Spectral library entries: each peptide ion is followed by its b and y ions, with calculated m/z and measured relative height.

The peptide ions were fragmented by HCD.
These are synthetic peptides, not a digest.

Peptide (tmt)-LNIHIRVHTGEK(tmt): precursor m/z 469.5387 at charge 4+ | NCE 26
```
(281.674,2%) y3^2
(332.197,26%) y4^2
(343.254,3%) b1
(354.224,17%) b4^2
(376.276,49%) y1
(404.922,30%) b8^3
(410.766,3%) b5^2
(435.924,19%) y9^3
(438.605,28%) b9^3
(450.261,5%) y6^2
(457.297,20%) b2
(457.612,21%) b10^3
(473.619,5%) y10^3
(488.816,7%) b6^2
(500.626,28%) b11^3
(505.318,39%) y2
(528.312,13%) y7^2
(538.351,6%) b7^2
(562.340,65%) y3
(570.381,25%) b3
(584.854,56%) y8^2
(606.880,100%) b8^2
(653.383,24%) y9^2
(663.387,11%) y4
```

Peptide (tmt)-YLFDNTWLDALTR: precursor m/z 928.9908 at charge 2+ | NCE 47
```
(175.119,81%) y1
(276.167,17%) y2
(389.251,8%) y3
(393.234,100%) b1
(460.288,95%) y4
(506.318,35%) b2
(575.315,5%) y5
(653.386,10%) b3
(688.399,2%) y6
(768.413,31%) b4
(874.478,3%) y7
(882.456,16%) b5
(975.526,1%) y8
(983.504,9%) b6
(1089.569,5%) y9
```

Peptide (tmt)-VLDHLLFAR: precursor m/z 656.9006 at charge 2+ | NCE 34
```
(175.119,37%) y1
(246.156,5%) y2
(329.239,36%) b1
(347.708,23%) b4^2
(393.224,6%) y3
(404.250,41%) b5^2
(442.323,14%) b2
(460.792,30%) b6^2
(492.785,1%) y8^2
(506.309,6%) y4
(534.326,14%) b7^2
(557.350,100%) b3
(569.845,9%) b8^2
(619.393,5%) y5
(694.409,17%) b4
(756.452,86%) y6
(807.493,11%) b5
(871.478,11%) y7
(920.577,9%) b6
(984.562,20%) y8
(1067.645,5%) b7
(1138.682,8%) b8
```

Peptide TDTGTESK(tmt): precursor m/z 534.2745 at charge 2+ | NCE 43
```
(217.082,43%) b2
(318.130,5%) b3
(376.276,37%) y1
(463.308,100%) y2
(592.350,41%) y3
(693.398,19%) y4
(750.419,26%) y5
(851.467,7%) y6
```

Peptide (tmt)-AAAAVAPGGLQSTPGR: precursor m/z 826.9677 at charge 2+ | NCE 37
```
(175.119,15%) y1
(232.140,1%) y2
(301.207,62%) b1
(329.193,33%) y3
(372.244,63%) b2
(408.222,2%) y8^2
(430.241,7%) y4
(443.282,73%) b3
(485.259,2%) y10^2
(514.319,100%) b4
(517.273,7%) y5
(613.387,71%) b5
(645.331,3%) y6
(684.424,63%) b6
(758.416,2%) y7
(815.437,2%) y8
(838.498,2%) b8
(872.458,4%) y9
(895.520,5%) b9
(969.511,38%) y10
(1008.604,3%) b10
(1040.548,25%) y11
(1136.662,2%) b11
(1139.617,14%) y12
(1210.654,12%) y13
(1281.691,11%) y14
(1324.742,1%) b13
(1352.728,12%) y15
(1478.816,2%) b15
```

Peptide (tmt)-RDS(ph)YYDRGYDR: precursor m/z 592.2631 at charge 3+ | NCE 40
```
(175.119,100%) y1
(193.639,2%) b1^2
(251.153,22%) b2^2
(290.146,4%) y2
(333.670,43%) y5^2
(386.271,12%) b1
(391.183,4%) y6^2
(453.209,4%) y3
(472.715,3%) y7^2
(501.298,20%) b2
(510.231,25%) y4
```

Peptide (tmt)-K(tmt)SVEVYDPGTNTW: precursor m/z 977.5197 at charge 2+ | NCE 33
```
(205.097,7%) y1
(306.145,14%) y2
(420.188,2%) y3
(582.855,8%) b6^2
(587.428,8%) b1
(640.369,100%) b7^2
(674.460,3%) b2
(675.310,22%) y6
(688.895,2%) b8^2
(717.406,5%) b9^2
(767.930,4%) b10^2
(773.529,3%) b3
(790.337,1%) y7
(824.951,5%) b11^2
(875.475,2%) b12^2
(902.571,10%) b4
(1001.640,9%) b5
(1164.703,6%) b6
(1279.730,24%) b7
```

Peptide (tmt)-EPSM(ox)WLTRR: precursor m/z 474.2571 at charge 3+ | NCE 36
```
(166.114,7%) y2^2
(175.119,93%) y1
(216.638,6%) y3^2
(273.180,12%) y4^2
(331.220,29%) y2
(359.213,100%) b1
(366.219,21%) y5^2
(432.268,23%) y3
(456.266,10%) b2
(531.779,9%) y8^2
(543.298,62%) b3
(545.352,24%) y4
(623.826,3%) b8^2
(690.333,20%) b4
(731.431,6%) y5
(876.412,3%) b5
```

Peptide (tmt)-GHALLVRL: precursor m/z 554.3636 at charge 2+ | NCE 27
```
(287.192,15%) b1
(288.203,6%) y2
(304.690,15%) b4^2
(361.232,37%) b5^2
(387.271,4%) y3
(410.766,14%) b6^2
(411.271,7%) y7^2
(424.251,13%) b2
(488.816,100%) b7^2
(495.288,9%) b3
(500.355,6%) y4
(608.372,19%) b4
(613.440,7%) y5
(684.477,13%) y6
(721.456,17%) b5
(820.524,12%) b6
(821.536,15%) y7
```